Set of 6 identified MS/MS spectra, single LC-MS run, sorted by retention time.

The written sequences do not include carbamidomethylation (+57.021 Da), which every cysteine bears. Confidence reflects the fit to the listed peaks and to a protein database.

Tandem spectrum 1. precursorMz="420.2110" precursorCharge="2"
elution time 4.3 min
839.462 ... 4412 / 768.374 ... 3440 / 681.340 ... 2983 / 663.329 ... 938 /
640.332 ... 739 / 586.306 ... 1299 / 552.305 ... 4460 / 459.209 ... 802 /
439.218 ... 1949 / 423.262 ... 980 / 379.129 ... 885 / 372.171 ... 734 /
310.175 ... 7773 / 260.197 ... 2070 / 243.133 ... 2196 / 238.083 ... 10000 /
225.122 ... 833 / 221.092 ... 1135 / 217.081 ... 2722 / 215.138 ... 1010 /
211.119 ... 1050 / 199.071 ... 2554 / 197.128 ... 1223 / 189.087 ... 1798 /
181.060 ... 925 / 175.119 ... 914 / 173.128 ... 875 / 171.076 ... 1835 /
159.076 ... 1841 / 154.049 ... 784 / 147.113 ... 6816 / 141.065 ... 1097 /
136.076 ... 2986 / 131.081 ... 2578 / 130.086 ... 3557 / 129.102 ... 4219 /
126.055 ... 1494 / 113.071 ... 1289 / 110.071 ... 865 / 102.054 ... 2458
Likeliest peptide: ASEIEYK, secure
Mods: none
Calculated monoisotopic mass: 838.4072 Da
Residues the ladder does not order: none
Fragment annotation:
839.462 ... 4412 (?) / 768.374 ... 3440 (y6) / 681.340 ... 2983 (y5) / 663.329 ... 938 (y5-H2O) /
640.332 ... 739 (?) / 586.306 ... 1299 (?) / 552.305 ... 4460 (y4) / 459.209 ... 802 (internal-SEIE) /
439.218 ... 1949 (y3) / 423.262 ... 980 (?) / 379.129 ... 885 (?) / 372.171 ... 734 (?) /
310.175 ... 7773 (y2) / 260.197 ... 2070 (?) / 243.133 ... 2196 (internal-EI) / 238.083 ... 10000 (?) /
225.122 ... 833 (internal-EI-H2O) / 221.092 ... 1135 (?) / 217.081 ... 2722 (internal-SE) / 215.138 ... 1010 (internal-EI-CO) /
211.119 ... 1050 (?) / 199.071 ... 2554 (internal-SE-H2O) / 197.128 ... 1223 (?) / 189.087 ... 1798 (internal-SE-CO) /
181.060 ... 925 (?) / 175.119 ... 914 (?) / 173.128 ... 875 (?) / 171.076 ... 1835 (?) /
159.076 ... 1841 (b2) / 154.049 ... 784 (?) / 147.113 ... 6816 (y1) / 141.065 ... 1097 (b2-H2O) /
136.076 ... 2986 (imm(Y)) / 131.081 ... 2578 (a2) / 130.086 ... 3557 (y1-NH3) / 129.102 ... 4219 (y1-H2O) /
126.055 ... 1494 (?) / 113.071 ... 1289 (?) / 110.071 ... 865 (?) / 102.054 ... 2458 (imm(E))

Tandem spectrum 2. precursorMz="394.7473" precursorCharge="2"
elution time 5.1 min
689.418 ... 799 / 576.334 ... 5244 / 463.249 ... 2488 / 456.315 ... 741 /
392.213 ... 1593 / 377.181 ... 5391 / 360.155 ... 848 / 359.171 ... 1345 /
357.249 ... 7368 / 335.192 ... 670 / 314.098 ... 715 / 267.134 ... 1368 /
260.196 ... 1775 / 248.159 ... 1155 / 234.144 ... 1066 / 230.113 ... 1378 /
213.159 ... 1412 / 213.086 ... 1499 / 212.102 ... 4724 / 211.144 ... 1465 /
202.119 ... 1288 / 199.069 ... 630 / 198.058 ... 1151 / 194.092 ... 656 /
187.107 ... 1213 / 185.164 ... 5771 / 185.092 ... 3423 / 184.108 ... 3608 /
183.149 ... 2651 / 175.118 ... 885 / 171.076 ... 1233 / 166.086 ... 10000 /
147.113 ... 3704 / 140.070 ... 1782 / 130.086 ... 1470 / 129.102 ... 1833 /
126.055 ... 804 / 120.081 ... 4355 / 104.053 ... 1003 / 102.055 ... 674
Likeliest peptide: VILAGSTK, secure
Mods: none
Calculated monoisotopic mass: 787.4804 Da
Residues the ladder does not order: none
Fragment annotation:
689.418 ... 799 (y7) / 576.334 ... 5244 (y6) / 463.249 ... 2488 (y5) / 456.315 ... 741 (?) /
392.213 ... 1593 (y4) / 377.181 ... 5391 (?) / 360.155 ... 848 (?) / 359.171 ... 1345 (?) /
357.249 ... 7368 (?) / 335.192 ... 670 (y3) / 314.098 ... 715 (?) / 267.134 ... 1368 (?) /
260.196 ... 1775 (?) / 248.159 ... 1155 (y2) / 234.144 ... 1066 (?) / 230.113 ... 1378 (?) /
213.159 ... 1412 (b2) / 213.086 ... 1499 (?) / 212.102 ... 4724 (?) / 211.144 ... 1465 (?) /
202.119 ... 1288 (?) / 199.069 ... 630 (?) / 198.058 ... 1151 (?) / 194.092 ... 656 (?) /
187.107 ... 1213 (?) / 185.164 ... 5771 (a2) / 185.092 ... 3423 (?) / 184.108 ... 3608 (?) /
183.149 ... 2651 (?) / 175.118 ... 885 (?) / 171.076 ... 1233 (?) / 166.086 ... 10000 (?) /
147.113 ... 3704 (y1) / 140.070 ... 1782 (?) / 130.086 ... 1470 (y1-NH3) / 129.102 ... 1833 (y1-H2O) /
126.055 ... 804 (?) / 120.081 ... 4355 (?) / 104.053 ... 1003 (?) / 102.055 ... 674 (?)

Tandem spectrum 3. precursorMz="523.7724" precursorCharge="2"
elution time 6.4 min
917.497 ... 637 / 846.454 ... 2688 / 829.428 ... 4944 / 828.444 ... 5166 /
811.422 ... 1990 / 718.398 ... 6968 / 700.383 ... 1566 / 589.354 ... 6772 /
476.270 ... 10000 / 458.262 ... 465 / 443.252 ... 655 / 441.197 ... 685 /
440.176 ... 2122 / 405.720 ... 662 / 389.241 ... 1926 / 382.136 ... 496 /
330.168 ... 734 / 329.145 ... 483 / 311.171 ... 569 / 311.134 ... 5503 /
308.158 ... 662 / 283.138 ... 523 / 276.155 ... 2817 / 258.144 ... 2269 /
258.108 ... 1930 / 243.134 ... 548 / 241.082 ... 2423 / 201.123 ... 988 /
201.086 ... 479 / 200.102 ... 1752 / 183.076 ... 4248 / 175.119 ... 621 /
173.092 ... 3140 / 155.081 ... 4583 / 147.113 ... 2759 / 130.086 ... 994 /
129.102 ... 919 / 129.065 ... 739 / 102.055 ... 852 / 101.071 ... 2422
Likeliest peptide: EAQELSLEK, secure
Mods: none
Calculated monoisotopic mass: 1045.5292 Da
Residues the ladder does not order: none
Fragment annotation:
917.497 ... 637 (y8) / 846.454 ... 2688 (y7) / 829.428 ... 4944 (y7-NH3) / 828.444 ... 5166 (y7-H2O) /
811.422 ... 1990 (?) / 718.398 ... 6968 (y6) / 700.383 ... 1566 (y6-H2O) / 589.354 ... 6772 (y5) /
476.270 ... 10000 (y4) / 458.262 ... 465 (y4-H2O) / 443.252 ... 655 (internal-ELSL) / 441.197 ... 685 (?) /
440.176 ... 2122 (b4-H2O) / 405.720 ... 662 (?) / 389.241 ... 1926 (y3) / 382.136 ... 496 (?) /
330.168 ... 734 (internal-ELS) / 329.145 ... 483 (b3) / 311.171 ... 569 (?) / 311.134 ... 5503 (b3-H2O) /
308.158 ... 662 (?) / 283.138 ... 523 (?) / 276.155 ... 2817 (y2) / 258.144 ... 2269 (y2-H2O) /
258.108 ... 1930 (internal-QE) / 243.134 ... 548 (internal-EL) / 241.082 ... 2423 (?) / 201.123 ... 988 (internal-LS) /
201.086 ... 479 (b2) / 200.102 ... 1752 (internal-AQ) / 183.076 ... 4248 (b2-H2O) / 175.119 ... 621 (?) /
173.092 ... 3140 (a2) / 155.081 ... 4583 (?) / 147.113 ... 2759 (y1) / 130.086 ... 994 (y1-NH3) /
129.102 ... 919 (y1-H2O) / 129.065 ... 739 (?) / 102.055 ... 852 (a1) / 101.071 ... 2422 (imm(Q))

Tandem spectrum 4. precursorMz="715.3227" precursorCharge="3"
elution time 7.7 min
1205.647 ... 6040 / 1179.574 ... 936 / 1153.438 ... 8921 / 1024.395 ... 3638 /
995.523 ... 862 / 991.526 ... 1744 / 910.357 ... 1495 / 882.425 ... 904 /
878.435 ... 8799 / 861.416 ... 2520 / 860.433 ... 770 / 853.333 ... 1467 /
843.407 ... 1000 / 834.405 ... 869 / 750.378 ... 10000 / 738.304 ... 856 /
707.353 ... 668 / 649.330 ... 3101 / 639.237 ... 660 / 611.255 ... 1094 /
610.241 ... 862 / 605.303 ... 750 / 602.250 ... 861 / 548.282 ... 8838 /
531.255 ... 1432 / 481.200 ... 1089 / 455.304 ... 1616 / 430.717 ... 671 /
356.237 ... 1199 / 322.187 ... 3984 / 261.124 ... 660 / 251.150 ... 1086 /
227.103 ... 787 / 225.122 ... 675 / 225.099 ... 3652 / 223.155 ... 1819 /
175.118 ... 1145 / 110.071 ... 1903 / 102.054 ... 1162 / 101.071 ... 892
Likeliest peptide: VDEHEQDGNELQTTPEFR, secure
Mods: none
Calculated monoisotopic mass: 2142.9454 Da
Residues the ladder does not order: V1-H4, P15-E16
Fragment annotation:
1205.647 ... 6040 (?) / 1179.574 ... 936 (?) / 1153.438 ... 8921 (b10) / 1024.395 ... 3638 (b9) /
995.523 ... 862 (?) / 991.526 ... 1744 (y8) / 910.357 ... 1495 (b8) / 882.425 ... 904 (?) /
878.435 ... 8799 (y7) / 861.416 ... 2520 (y7-NH3) / 860.433 ... 770 (y7-H2O) / 853.333 ... 1467 (b7) /
843.407 ... 1000 (?) / 834.405 ... 869 (?) / 750.378 ... 10000 (y6) / 738.304 ... 856 (b6) /
707.353 ... 668 (?) / 649.330 ... 3101 (y5) / 639.237 ... 660 (?) / 611.255 ... 1094 (?) /
610.241 ... 862 (b5) / 605.303 ... 750 (?) / 602.250 ... 861 (?) / 548.282 ... 8838 (y4) /
531.255 ... 1432 (y4-NH3) / 481.200 ... 1089 (b4) / 455.304 ... 1616 (?) / 430.717 ... 671 (y7-H2O(2+)) /
356.237 ... 1199 (?) / 322.187 ... 3984 (y2) / 261.124 ... 660 (?) / 251.150 ... 1086 (?) /
227.103 ... 787 (internal-PE) / 225.122 ... 675 (?) / 225.099 ... 3652 (?) / 223.155 ... 1819 (?) /
175.118 ... 1145 (y1) / 110.071 ... 1903 (imm(H)) / 102.054 ... 1162 (imm(E)) / 101.071 ... 892 (imm(Q))

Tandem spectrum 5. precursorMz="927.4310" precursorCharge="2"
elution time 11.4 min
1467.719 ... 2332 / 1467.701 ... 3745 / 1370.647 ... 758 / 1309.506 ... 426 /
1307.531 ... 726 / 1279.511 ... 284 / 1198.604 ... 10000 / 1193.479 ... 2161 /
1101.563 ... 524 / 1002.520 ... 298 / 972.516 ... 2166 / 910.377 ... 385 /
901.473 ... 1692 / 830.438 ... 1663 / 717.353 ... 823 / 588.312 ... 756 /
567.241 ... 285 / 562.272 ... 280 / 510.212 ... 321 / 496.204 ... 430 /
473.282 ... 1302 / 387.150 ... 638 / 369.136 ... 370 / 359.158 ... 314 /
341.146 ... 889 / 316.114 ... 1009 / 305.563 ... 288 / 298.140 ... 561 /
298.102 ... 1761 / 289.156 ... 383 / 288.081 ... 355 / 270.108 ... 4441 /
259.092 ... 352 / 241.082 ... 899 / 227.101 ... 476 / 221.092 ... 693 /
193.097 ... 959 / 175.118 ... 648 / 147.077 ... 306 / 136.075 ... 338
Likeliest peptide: EEGAPGDPEAALEDNLAR, secure
Mods: none
Calculated monoisotopic mass: 1852.8439 Da
Residues the ladder does not order: G6-D7, N15-A17
Fragment annotation:
1467.719 ... 2332 (?) / 1467.701 ... 3745 (y14) / 1370.647 ... 758 (y13) / 1309.506 ... 426 (?) /
1307.531 ... 726 (?) / 1279.511 ... 284 (?) / 1198.604 ... 10000 (y11) / 1193.479 ... 2161 (?) /
1101.563 ... 524 (y10) / 1002.520 ... 298 (?) / 972.516 ... 2166 (y9) / 910.377 ... 385 (?) /
901.473 ... 1692 (y8) / 830.438 ... 1663 (y7) / 717.353 ... 823 (y6) / 588.312 ... 756 (y5) /
567.241 ... 285 (internal-PGDPEA) / 562.272 ... 280 (?) / 510.212 ... 321 (?) / 496.204 ... 430 (internal-PGDPE) /
473.282 ... 1302 (y4) / 387.150 ... 638 (b4) / 369.136 ... 370 (b4-H2O) / 359.158 ... 314 (a4) /
341.146 ... 889 (internal-APGD) / 316.114 ... 1009 (b3) / 305.563 ... 288 (?) / 298.140 ... 561 (internal-PEA) /
298.102 ... 1761 (b3-H2O) / 289.156 ... 383 (?) / 288.081 ... 355 (?) / 270.108 ... 4441 (internal-PGD) /
259.092 ... 352 (b2) / 241.082 ... 899 (b2-H2O) / 227.101 ... 476 (internal-PE) / 221.092 ... 693 (?) /
193.097 ... 959 (?) / 175.118 ... 648 (y1) / 147.077 ... 306 (?) / 136.075 ... 338 (?)

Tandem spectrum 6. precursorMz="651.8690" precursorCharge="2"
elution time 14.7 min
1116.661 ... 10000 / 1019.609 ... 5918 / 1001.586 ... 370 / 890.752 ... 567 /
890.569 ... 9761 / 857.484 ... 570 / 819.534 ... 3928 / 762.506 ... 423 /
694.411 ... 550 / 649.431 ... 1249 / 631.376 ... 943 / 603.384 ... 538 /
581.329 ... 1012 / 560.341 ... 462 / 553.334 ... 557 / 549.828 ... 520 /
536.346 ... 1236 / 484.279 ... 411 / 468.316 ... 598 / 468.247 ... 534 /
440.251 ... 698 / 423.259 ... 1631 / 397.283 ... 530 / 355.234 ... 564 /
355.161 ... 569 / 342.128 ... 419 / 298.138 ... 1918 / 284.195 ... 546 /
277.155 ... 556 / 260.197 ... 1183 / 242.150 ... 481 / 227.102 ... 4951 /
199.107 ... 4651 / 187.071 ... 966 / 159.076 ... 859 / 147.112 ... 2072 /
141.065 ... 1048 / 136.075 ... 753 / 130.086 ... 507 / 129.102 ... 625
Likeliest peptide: ADPEAGLLLYLK, secure
Mods: none
Calculated monoisotopic mass: 1301.7231 Da
Residues the ladder does not order: A1-D2
Fragment annotation:
1116.661 ... 10000 (y10) / 1019.609 ... 5918 (y9) / 1001.586 ... 370 (?) / 890.752 ... 567 (?) /
890.569 ... 9761 (y8) / 857.484 ... 570 (?) / 819.534 ... 3928 (y7) / 762.506 ... 423 (y6) /
694.411 ... 550 (?) / 649.431 ... 1249 (y5) / 631.376 ... 943 (?) / 603.384 ... 538 (?) /
581.329 ... 1012 (internal-PEAGLL) / 560.341 ... 462 (?) / 553.334 ... 557 (?) / 549.828 ... 520 (y10-H2O(2+)) /
536.346 ... 1236 (y4) / 484.279 ... 411 (?) / 468.316 ... 598 (?) / 468.247 ... 534 (internal-PEAGL) /
440.251 ... 698 (?) / 423.259 ... 1631 (y3) / 397.283 ... 530 (internal-GLLL) / 355.234 ... 564 (internal-AGLL) /
355.161 ... 569 (internal-PEAG) / 342.128 ... 419 (internal-DPE) / 298.138 ... 1918 (internal-PEA) / 284.195 ... 546 (internal-GLL) /
277.155 ... 556 (internal-LY) / 260.197 ... 1183 (y2) / 242.150 ... 481 (internal-AGL) / 227.102 ... 4951 (internal-PE) /
199.107 ... 4651 (internal-PE-CO) / 187.071 ... 966 (b2) / 159.076 ... 859 (a2) / 147.112 ... 2072 (y1) /
141.065 ... 1048 (?) / 136.075 ... 753 (imm(Y)) / 130.086 ... 507 (y1-NH3) / 129.102 ... 625 (y1-H2O)

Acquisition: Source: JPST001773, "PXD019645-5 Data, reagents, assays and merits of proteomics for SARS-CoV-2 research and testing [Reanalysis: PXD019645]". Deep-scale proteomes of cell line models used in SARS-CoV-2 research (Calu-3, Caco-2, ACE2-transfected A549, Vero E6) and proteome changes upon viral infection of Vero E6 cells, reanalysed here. Proteolysis: trypsin. Tandem mass spectra were obtained on Orbitrap Fusion Lumos.